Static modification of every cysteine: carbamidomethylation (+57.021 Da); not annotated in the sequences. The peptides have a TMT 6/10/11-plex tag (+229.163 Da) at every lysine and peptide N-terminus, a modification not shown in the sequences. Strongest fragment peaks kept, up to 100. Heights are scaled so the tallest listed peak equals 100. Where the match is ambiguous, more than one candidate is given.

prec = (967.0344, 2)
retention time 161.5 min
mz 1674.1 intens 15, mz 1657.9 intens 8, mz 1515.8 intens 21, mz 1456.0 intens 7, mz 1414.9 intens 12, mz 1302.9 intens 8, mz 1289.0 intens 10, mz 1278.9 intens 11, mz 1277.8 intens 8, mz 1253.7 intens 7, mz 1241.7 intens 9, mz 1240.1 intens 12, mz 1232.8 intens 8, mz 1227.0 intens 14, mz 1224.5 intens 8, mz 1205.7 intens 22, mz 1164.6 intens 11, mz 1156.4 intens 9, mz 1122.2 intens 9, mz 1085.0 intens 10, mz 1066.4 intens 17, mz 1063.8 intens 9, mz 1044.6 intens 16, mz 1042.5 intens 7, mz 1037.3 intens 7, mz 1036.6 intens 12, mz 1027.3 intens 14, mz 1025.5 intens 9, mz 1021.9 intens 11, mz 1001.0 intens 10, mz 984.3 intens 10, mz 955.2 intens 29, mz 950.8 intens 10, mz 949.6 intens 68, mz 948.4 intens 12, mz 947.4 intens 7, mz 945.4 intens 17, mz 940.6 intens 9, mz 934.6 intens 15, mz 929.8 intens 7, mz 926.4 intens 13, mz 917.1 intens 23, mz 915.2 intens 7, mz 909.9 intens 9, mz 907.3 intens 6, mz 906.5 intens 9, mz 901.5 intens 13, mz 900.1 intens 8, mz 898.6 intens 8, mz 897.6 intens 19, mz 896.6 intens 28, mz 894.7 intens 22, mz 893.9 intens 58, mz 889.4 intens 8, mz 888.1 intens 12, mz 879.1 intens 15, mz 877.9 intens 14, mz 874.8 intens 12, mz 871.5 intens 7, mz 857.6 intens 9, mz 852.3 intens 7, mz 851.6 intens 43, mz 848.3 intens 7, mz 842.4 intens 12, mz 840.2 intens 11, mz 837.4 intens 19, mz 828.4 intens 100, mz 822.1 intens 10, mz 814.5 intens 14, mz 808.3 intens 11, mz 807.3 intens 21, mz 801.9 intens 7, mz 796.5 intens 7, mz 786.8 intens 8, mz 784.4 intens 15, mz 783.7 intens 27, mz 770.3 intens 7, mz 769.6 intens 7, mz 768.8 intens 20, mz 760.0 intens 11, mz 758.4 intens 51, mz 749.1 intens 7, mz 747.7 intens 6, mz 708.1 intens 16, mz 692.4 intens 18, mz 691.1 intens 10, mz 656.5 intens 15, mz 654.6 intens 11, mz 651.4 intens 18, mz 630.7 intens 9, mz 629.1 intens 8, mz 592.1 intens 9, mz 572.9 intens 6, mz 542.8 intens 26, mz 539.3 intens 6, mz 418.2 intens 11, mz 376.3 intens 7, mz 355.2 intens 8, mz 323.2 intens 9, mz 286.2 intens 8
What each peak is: 418.2 y4, 889.4 y8, 1036.6 y9 +F, 1164.6 y10 +Q, 1277.8 y11 +L, 656.5 b4, 1044.6 b7 +LQF, 1414.9 b10 +QEL, 1515.8 b11 +T, 1674.1 b13 +SA, 871.5 y8-18
What it could be:
1. NQALLQFQELTSAIQ, probability 0.90
Modifications: only the fixed ones
Calculated monoisotopic mass: 1932.0519 Da
Error: +1.2 ppm
Cleavages seen: 7 of 14
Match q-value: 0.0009
From protein: Polypyrimidine tract-binding protein 3 (PAPYR_406, A0ABQ8UZY9)
Protein positions: 52-66
Species: Paratrimastix pyriformis
Neutral mass: 1932.054 Da
Specificity: one end was not made by the enzyme
Stretches of unproven order: N1-L4, Q8-L10, S12-A13, I14-Q15

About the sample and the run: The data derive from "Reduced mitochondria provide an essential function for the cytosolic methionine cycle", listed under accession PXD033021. The sample derives from Paratrimastix pyriformis. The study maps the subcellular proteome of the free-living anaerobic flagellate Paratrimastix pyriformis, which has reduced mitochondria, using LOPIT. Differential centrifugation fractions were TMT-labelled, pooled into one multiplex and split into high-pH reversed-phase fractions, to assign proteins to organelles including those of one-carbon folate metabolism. Enzyme used for proteolysis: trypsin. Data were collected with CID fragmentation on Orbitrap Fusion. Expect fragment mass errors of up to 0.5 m/z.